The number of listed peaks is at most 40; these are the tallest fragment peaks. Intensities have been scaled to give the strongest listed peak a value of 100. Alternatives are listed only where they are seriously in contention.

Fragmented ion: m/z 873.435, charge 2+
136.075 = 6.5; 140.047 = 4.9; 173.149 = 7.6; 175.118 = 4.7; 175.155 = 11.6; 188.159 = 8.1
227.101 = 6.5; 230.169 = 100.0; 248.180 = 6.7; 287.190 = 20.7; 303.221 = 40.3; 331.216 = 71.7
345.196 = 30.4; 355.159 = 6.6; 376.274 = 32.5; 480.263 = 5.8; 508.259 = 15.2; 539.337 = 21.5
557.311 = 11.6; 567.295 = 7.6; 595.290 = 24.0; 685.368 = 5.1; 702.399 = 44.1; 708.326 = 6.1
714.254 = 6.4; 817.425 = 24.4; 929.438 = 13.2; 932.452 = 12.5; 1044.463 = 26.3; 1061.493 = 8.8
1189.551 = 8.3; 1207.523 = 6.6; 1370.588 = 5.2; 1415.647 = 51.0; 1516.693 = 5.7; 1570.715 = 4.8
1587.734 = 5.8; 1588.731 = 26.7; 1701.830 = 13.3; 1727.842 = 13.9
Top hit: [+229.1629]-TPEQEDDYYK[+229.1629]
Match confidence: 0.99
Monoisotopic mass: 1744.8561 Da; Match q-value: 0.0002; Residues the ladder does not order: P2-E3
What each peak is: immonium Y at 136.075 | int(PE) at 227.101 | tag ion at 230.169 | a(1) at 303.221 | b(1) at 331.216 | int(PEQ) at 355.159 | y(1) at 376.274 | y(2) at 539.337 | b(3) at 557.311 | b(4) at 685.368 | y(3) at 702.399 | y(9)²⁺ at 708.326 | int(PEQEDD) at 714.254 | y(4) at 817.425 | b(6) at 929.438 | y(5) at 932.452 | b(7) at 1044.463 | y(6) at 1061.493 | y(7) at 1189.551 | b(8) at 1207.523 | b(9) at 1370.588 | y(9) at 1415.647

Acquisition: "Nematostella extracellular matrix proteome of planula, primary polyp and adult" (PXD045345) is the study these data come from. This sample is of Nematostella vectensis origin. Conditions of this sample: material: decellularized mesoglea (extracellular matrix). Protease used: trypsin. Acquired on Q Exactive.